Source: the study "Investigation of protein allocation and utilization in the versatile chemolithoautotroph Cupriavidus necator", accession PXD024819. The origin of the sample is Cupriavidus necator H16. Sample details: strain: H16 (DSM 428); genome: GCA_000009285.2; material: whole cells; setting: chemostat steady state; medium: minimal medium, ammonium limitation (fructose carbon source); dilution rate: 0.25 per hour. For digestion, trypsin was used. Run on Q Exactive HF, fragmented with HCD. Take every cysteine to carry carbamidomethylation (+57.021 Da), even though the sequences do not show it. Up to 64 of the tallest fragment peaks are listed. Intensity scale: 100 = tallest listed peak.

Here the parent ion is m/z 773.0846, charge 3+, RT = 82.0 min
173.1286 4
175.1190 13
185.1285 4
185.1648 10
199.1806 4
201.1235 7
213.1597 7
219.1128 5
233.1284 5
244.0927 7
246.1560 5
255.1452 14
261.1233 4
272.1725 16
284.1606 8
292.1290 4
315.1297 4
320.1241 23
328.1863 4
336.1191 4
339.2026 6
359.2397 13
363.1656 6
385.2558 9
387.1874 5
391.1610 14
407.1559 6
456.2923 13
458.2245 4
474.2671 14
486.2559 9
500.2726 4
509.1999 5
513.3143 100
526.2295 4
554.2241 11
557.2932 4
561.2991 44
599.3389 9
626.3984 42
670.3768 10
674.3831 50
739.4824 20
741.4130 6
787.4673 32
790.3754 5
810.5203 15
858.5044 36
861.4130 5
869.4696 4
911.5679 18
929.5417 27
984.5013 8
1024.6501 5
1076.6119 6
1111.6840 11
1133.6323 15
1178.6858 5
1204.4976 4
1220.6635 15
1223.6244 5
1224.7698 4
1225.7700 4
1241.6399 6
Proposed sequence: VLN[+0.9840]SALAAQDLSGFAALLSDIAR [confident]
Mods: deamidation on N3; Monoisotopic mass: 2316.2325 Da; Precursor mass error: -0.2 ppm; Cleavages seen: 20 of 22; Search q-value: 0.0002; Source protein: Uncharacterized protein (H16_A1355, Q0KBX8); Position in protein: 30-52; Observed mass: 2316.232 Da
Annotated peaks:
- 173.1286: int(LS-CO)
- 175.1190: y_1+
- 185.1285: int(AL)
- 185.1648: a_2+
- 201.1235: int(LS)
- 213.1597: b_2+
- 219.1128: int(FA)
- 244.0927: int(QD)
- 246.1560: y_2+
- 292.1290: int(SGF)
- 315.1297: int(AQD)
- 328.1863: b_3+
- 359.2397: y_3+
- 363.1656: int(SGFA)
- 387.1874: int(LN[+0.9840]SA)
- 474.2671: y_4+
- 486.2559: b_5+
- 561.2991: y_5+
- 599.3389: b_6+
- 670.3768: b_7+
- 674.3831: y_6+
- 741.4130: b_8+
- 787.4673: y_7+
- 858.5044: y_8+
- 869.4696: b_9+
- 929.5417: y_9+
- 984.5013: b_10+
- 1076.6119: y_10+
- 1133.6323: y_11+
- 1220.6635: y_12+
- 1223.6244: b_13-H2O+
- 1241.6399: b_13+